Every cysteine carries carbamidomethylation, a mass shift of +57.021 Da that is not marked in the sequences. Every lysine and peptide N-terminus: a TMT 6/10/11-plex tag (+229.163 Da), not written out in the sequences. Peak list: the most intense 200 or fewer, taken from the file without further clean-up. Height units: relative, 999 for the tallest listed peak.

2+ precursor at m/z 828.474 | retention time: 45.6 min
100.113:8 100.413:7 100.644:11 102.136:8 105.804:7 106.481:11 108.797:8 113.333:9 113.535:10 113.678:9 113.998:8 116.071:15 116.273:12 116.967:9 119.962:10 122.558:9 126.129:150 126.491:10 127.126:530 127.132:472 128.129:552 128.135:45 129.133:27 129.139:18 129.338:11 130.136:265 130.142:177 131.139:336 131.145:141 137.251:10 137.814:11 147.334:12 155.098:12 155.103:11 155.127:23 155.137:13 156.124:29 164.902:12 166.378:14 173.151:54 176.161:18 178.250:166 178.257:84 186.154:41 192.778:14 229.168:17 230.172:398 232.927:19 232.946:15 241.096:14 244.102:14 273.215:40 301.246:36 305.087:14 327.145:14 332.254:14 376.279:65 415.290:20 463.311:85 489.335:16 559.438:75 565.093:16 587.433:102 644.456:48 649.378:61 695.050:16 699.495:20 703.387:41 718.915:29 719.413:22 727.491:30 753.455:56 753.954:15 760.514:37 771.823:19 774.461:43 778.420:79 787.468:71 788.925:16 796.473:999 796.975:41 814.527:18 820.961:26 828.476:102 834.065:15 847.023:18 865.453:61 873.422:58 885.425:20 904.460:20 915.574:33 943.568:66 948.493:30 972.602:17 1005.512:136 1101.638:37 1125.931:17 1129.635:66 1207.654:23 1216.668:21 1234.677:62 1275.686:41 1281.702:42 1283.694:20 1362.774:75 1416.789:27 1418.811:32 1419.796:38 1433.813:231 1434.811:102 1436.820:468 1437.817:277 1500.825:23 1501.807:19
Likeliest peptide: KGM[+15.9949]SEGESK (prob. 90%)
PTMs: oxidation on M3
Formula: C61[13C]12H125N14[15N]3O23S
Calculated mass: 1654.9169 Da
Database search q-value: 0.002
Protein: Corrinoid protein DSY3155 (DSY3155, Q24SP8)
Protein positions: 85-93
Measured neutral mass: 1654.933 Da
Identified fragments: y1+ = 376.28; y2+ = 463.31; y4+ = 649.38; y5+ = 778.42; y6+ = 865.45; b1+ = 587.43; b2+ = 644.46; y7-CH4SO+ = 948.49; y8-CH4SO+ = 1005.51; b3-CH4SO+ = 727.49; b3-NH3+ = 774.46; b4-CH4SO+ = 814.53; b5-CH4SO+ = 943.57; b7-CH4SO+ = 1129.64; b8-CH4SO+ = 1216.67; a1+ = 559.44; precursor-CH4SO++ = 796.47; precursor++ = 828.48; cleaved tag = 230.17; tag reporter = 126.13; tag reporter = 127.13; tag reporter = 127.13; tag reporter = 128.13; tag reporter = 128.14; tag reporter = 129.13; tag reporter = 129.14; tag reporter = 130.14; tag reporter = 130.14; tag reporter = 131.14; tag reporter = 131.15; precursor-CH4SO++ 13C = 796.98

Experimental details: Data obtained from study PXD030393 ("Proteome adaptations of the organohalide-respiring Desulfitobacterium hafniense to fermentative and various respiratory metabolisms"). Organism(s): Desulfitobacterium hafniense DCB-2. Conditions of this sample: strain: DCB-2; material: cells; extract: OFF-Gel peptide fraction; fraction: 07. Enzyme: trypsin. Setup: Orbitrap Fusion Lumos, HCD.